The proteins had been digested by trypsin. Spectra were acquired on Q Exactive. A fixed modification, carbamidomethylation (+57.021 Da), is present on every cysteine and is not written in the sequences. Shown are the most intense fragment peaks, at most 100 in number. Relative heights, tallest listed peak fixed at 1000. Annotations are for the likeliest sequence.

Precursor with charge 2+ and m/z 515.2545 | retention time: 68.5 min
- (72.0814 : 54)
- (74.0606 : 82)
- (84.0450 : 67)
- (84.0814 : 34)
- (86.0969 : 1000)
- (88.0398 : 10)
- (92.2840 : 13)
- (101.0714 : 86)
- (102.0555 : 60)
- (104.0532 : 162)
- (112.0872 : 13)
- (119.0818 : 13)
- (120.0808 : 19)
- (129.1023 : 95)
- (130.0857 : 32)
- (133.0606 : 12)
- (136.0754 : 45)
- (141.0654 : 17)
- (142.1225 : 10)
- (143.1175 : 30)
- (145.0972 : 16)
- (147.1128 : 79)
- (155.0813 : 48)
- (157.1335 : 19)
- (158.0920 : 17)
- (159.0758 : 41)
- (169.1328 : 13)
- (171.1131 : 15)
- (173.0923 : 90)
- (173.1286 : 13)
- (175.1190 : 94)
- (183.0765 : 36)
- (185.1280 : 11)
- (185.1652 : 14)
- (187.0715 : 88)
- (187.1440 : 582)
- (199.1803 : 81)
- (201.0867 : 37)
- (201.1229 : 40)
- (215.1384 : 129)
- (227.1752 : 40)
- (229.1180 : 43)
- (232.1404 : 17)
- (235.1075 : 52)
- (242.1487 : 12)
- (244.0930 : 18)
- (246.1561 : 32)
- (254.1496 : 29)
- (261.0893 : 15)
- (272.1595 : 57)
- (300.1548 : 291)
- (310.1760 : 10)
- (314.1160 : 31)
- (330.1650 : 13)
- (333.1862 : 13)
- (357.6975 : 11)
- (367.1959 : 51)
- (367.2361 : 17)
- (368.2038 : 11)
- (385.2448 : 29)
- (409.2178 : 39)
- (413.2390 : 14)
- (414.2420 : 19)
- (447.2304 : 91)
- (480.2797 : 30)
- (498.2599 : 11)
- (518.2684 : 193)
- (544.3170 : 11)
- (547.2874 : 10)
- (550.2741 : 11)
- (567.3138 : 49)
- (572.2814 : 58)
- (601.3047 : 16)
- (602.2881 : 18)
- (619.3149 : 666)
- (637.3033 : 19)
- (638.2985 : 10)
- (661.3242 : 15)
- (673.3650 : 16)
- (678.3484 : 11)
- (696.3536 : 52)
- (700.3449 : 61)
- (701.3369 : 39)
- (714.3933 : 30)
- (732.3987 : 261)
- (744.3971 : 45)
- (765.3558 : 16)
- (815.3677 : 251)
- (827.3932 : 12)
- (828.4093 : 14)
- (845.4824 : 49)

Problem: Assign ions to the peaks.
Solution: y1 (175.1190), y2 (246.1561), y3 (409.2178), y4 (572.2814), y5 (700.3449), y6 (815.3677), b2 (215.1384), b3 (330.1650), y1-NH3 (158.0920), a1 (74.0606), a2 (187.1440), imm Q-NH3 (84.0450), imm L/I (86.0969), imm D (88.0398), imm Q (101.0714), imm R-NH3 (112.0872), imm Y (136.0754)

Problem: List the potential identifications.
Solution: TLDQYYAR
Confidence: very high

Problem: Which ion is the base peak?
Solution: The peak at m/z 86.0969 is assigned to imm L/I, which represents the immonium ion of leucine or isoleucine.

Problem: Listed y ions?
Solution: y1, y2, y3, y4, y5 and y6.

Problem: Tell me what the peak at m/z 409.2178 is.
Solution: m/z 409.2178 is assigned as y3, that is, the last 3 residues (YAR), charge 1+.